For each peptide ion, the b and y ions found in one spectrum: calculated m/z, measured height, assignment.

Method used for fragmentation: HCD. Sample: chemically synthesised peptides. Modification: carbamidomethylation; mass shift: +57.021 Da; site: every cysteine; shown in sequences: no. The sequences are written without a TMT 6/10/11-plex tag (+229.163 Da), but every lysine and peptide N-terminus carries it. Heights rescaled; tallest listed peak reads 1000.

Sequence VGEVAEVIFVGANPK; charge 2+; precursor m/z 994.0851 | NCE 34
{473.328, 1000} <y2> / {814.451, 380} <b6>
{913.519, 360} <b7> / {715.430, 340} <y5>
{1026.603, 310} <b8> / {515.303, 290} <b3>
{1173.672, 230} <b9> / {614.371, 220} <b4>
{587.371, 190} <y3> / {961.567, 190} <y7>
{329.239, 170} <b1> / {685.408, 160} <b5>
{1272.740, 150} <b10> / {1074.651, 130} <y8>
{376.276, 90} <y1> / {386.260, 70} <b2>
{658.409, 70} <y4> / {1514.842, 70} <b13>
{1373.799, 60} <y11> / {1329.762, 50} <b11>
{1400.799, 50} <b12> / {1302.762, 40} <y10>
{1472.867, 20} <y12> / {1658.932, 20} <y14>

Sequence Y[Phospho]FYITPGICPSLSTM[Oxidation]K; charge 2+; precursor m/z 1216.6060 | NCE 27
{997.463, 1000} <b5> / {1435.749, 1000} <y11>
{896.416, 880} <b4> / {1168.590, 420} <y8>
{1536.796, 410} <y12> / {1008.560, 380} <y7>
{783.332, 340} <b3> / {1264.622, 300} <b8>
{473.200, 200} <b1> / {1424.652, 200} <b9>
{376.276, 160} <y1> / {711.391, 160} <y4>
{620.268, 140} <b2> / {1649.880, 100} <y13>
{523.311, 80} <y2> / {1151.538, 60} <b7>
{624.359, 50} <y3> / {824.475, 50} <y5>
{1338.696, 50} <y10> / {1281.674, 40} <y9>
{1812.944, 30} <y14> / {718.378, 20} <y11++>
{1094.516, 20} <b6>

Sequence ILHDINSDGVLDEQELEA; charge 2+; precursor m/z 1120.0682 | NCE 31
{597.819, 1000} <b9++> / {647.354, 840} <b10++>
{761.409, 830} <b12++> / {954.481, 810} <b15++>
{825.930, 570} <b13++> / {1293.700, 490} <b10>
{889.960, 480} <b14++> / {708.424, 400} <b4>
{1137.610, 390} <b8> / {703.896, 320} <b11++>
{821.508, 290} <b5> / {1406.784, 240} <b11>
{935.551, 220} <b6> / {456.338, 180} <b2>
{593.397, 160} <b3> / {1521.811, 160} <b12>
{1194.632, 150} <b9> / {1011.023, 140} <b16++>
{343.254, 110} <b1> / {1022.583, 100} <b7>
{1650.854, 90} <b13> / {1075.544, 80} <b17++>
{332.182, 30} <y3> / {219.098, 20} <y2>

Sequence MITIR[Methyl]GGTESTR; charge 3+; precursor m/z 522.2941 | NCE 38
{707.332, 1000} <y7> / {175.119, 850} <y1>
{575.342, 840} <b3> / {601.842, 680} <b9++>
{645.358, 470} <b10++> / {363.199, 440} <y3>
{695.882, 410} <b11++> / {474.295, 340} <b2>
{602.836, 310} <y11++> / {361.211, 300} <b1>
{688.427, 270} <b4> / {537.321, 250} <b8++>
{650.310, 200} <y6> / {429.775, 130} <b5++>
{492.241, 110} <y4> / {546.294, 110} <y10++>
{593.289, 90} <y5> / {276.167, 70} <y2>
{486.797, 70} <b7++>

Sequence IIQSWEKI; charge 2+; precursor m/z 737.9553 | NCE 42
{343.254, 1000} <b1> / {456.338, 440} <b2>
{489.360, 390} <y2> / {584.397, 360} <b3>
{671.429, 240} <b4> / {618.402, 220} <y3>
{891.514, 180} <y5> / {1019.572, 180} <y6>
{986.551, 140} <b6> / {1132.656, 130} <y7>
{804.482, 110} <y4> / {857.508, 70} <b5>

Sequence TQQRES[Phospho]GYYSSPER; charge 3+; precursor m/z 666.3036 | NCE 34
{175.119, 1000} <y1> / {958.427, 580} <y8>
{738.342, 510} <y6> / {575.278, 450} <y5>
{436.743, 420} <b5++> / {630.285, 360} <b8++>
{372.222, 330} <b4++> / {401.214, 210} <y3>
{488.246, 210} <y4> / {911.896, 190} <b13++>
{520.242, 160} <b6++> / {711.816, 160} <b9++>
{587.335, 130} <b3> / {331.218, 120} <b1>
{459.276, 120} <b2> / {901.405, 120} <y7>
{548.753, 40} <b7++>

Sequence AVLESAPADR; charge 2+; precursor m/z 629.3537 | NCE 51
{175.119, 1000} <y1> / {301.207, 800} <b1>
{400.276, 630} <b2> / {642.402, 360} <b4>
{513.360, 320} <b3> / {458.236, 160} <y4>
{729.434, 150} <b5> / {616.305, 100} <y6>
{290.146, 50} <y2> / {529.273, 40} <y5>
{361.183, 20} <y3> / {745.348, 20} <y7>
{858.432, 20} <y8>

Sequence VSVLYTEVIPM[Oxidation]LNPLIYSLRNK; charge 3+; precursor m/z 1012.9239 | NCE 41
{1021.577, 1000} <b7> / {628.423, 880} <b4>
{515.339, 630} <b3> / {791.486, 570} <b5>
{1332.820, 570} <y9> / {1120.645, 410} <b8>
{416.271, 400} <b2> / {329.239, 330} <b1>
{892.534, 320} <b6> / {376.276, 280} <y1>
{666.914, 240} <y9++> / {1009.599, 230} <y6>
{1446.863, 220} <y10> / {1233.729, 210} <b9>
{1122.683, 180} <y7> / {1559.947, 150} <y11>
{490.319, 140} <y2> / {846.536, 120} <y5>

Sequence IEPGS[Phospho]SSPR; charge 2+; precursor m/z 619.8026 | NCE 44
{175.119, 1000} <y1> / {472.297, 940} <b2>
{343.254, 520} <b1> / {272.172, 360} <y2>
{359.204, 230} <y3> / {446.236, 180} <y4>
{626.371, 100} <b4>